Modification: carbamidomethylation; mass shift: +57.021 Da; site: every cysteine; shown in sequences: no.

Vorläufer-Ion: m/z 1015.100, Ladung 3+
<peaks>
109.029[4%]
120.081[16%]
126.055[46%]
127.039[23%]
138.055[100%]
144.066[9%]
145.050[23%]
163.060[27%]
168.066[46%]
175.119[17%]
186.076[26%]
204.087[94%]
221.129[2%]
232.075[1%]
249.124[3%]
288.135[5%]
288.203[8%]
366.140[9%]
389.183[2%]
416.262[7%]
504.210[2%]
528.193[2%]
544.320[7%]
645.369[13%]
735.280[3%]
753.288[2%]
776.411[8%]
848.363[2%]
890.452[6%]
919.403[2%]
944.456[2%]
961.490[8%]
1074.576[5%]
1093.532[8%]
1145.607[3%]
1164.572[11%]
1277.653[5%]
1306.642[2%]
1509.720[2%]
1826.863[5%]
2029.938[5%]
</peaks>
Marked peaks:
ion	m/z
y1 +R	175.119
y2 +I	288.203
y3 +Q	416.262
y4 +Q	544.320
y5 +T	645.369
y6 +M	776.411
y7 +N	890.452
y8 +A	961.490
y9 +L	1074.576
y10 +A	1145.607
b7	753.288
y8-NH3	944.456
b3-H2O	288.135
b4-H2O	389.183
b5-H2O	504.210
b7-H2O	735.280
b8-H2O	848.363
b9-H2O	919.403
oxonium HexNAc fragment	138.055
oxonium HexNAc fragment	144.066
oxonium HexNAc-2H2O	168.066
oxonium HexNAc-H2O	186.076
oxonium HexNAc	204.087
oxonium HexHexNAc	366.140
oxonium Hex2HexNAc	528.193
Y0	1826.863
Y1	2029.938
int(TF-CO)	221.129
int(CA)	232.075
int(TF)	249.124
imm(F)	120.081
Best candidate: GTFTDCALAN(HexNAc2Hex5)MTQQIR - 0.90
Modified residues: an N-glycan of composition HexNAc2Hex5 on N10
Protein match: Collagen alpha-2(VI) chain (Col6a2, Q02788)
Observed mass: 3042.278 Da
Order taken from the database: G1-C6

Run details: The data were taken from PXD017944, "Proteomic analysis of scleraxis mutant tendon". The biological material was derived from Mus musculus. The study asks how the tendon lineage factor scleraxis modulates tendon cell activity during growth. Plantaris tendons from wild type and scleraxis mutant mice were collected after 7 and 14 days of mechanical overload (n=4 per group) and analysed by label-free proteomics. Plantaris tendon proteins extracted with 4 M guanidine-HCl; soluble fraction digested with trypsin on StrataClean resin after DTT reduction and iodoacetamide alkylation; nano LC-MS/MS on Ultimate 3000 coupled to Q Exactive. Conditions of this sample: material: plantaris tendon; genotype: scleraxis mutant; treatment: mechanical overload; time: 7 days overload; extract: 4 M guanidine-HCl soluble fraction. Proteins were cut into peptides with trypsin. Acquired on Q Exactive.